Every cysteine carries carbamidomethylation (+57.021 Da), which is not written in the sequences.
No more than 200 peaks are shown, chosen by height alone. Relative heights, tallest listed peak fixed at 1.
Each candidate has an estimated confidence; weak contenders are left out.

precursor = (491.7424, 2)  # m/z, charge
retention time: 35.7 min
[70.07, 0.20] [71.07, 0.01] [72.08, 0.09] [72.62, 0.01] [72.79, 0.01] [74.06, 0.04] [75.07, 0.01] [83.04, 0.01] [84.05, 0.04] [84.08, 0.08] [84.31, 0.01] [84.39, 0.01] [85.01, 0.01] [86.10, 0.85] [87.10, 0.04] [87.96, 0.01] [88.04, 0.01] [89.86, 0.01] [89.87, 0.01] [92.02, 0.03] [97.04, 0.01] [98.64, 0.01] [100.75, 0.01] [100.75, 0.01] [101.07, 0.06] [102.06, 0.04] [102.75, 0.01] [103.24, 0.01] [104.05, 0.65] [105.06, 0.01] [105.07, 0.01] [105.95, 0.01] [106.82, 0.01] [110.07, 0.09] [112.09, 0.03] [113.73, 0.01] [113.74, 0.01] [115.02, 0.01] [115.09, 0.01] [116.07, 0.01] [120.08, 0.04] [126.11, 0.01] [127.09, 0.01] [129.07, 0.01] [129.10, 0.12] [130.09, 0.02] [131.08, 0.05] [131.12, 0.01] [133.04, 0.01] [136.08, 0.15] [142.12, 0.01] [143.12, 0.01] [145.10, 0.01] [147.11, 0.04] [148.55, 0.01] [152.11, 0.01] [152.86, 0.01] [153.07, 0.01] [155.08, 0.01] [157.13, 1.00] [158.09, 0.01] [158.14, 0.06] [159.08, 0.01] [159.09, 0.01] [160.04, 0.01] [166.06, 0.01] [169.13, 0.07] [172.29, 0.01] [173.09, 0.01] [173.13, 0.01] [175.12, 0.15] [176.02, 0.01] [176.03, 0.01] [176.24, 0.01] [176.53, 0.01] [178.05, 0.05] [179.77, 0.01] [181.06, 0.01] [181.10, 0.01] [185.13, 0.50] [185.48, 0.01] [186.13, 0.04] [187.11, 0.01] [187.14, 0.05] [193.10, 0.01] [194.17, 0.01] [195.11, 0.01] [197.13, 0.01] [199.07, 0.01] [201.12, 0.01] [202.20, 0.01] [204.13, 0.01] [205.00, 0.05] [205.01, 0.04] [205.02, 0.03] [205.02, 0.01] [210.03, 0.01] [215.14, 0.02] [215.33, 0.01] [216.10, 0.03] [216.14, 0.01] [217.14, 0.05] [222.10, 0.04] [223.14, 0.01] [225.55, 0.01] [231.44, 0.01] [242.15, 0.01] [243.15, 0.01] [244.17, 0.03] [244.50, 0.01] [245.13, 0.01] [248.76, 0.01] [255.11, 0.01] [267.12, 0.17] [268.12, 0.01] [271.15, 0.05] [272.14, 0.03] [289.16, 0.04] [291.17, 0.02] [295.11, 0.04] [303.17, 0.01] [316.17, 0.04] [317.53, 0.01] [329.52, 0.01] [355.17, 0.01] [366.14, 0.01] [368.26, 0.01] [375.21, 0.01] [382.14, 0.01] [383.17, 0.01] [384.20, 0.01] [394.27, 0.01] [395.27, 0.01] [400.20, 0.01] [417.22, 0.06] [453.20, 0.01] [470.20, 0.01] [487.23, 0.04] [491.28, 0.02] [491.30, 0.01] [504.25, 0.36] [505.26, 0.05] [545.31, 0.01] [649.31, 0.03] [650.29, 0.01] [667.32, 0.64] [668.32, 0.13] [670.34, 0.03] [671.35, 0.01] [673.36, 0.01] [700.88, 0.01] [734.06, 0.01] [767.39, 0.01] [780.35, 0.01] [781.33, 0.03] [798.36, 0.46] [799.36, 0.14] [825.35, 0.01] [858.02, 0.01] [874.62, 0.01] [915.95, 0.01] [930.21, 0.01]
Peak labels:
175.12 → y1
289.16 → y2
417.22 → y3
504.25 → y4
667.32 → y5
798.36 → y6
185.13 → b2
316.17 → b3
158.09 → y1-NH3
272.14 → y2-NH3
400.20 → y3-NH3
487.23 → y4-NH3
649.31 → y5-H2O
650.29 → y5-NH3
780.35 → y6-H2O
781.33 → y6-NH3
157.13 → a2
216.10 → int(SQ)
217.14 → int(LM-CO)
245.13 → int(LM)
267.12 → int(MY-CO)
295.11 → int(MY)
382.14 → int(MYS)
84.05 → imm. Q-NH3
86.10 → imm. L/I
101.07 → imm. Q
104.05 → imm. M
112.09 → imm. R-NH3
136.08 → imm. Y
87.10 → imm. L/I iso1
105.06 → imm. M iso1
158.14 → a2 iso1
186.13 → b2 iso1
268.12 → int(MY-CO) iso1
505.26 → y4 iso1
668.32 → y5 iso1
799.36 → y6 iso1
Potential peptides:
  ALMYSQNR (prob. 0.99)
Modifications: none | Error: +0.0 ppm | Explained intensity: 74% | Cleavages seen: 6 of 7 | Observed mass: 981.470 Da

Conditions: Enzyme used for proteolysis: trypsin. Data were collected on Q Exactive.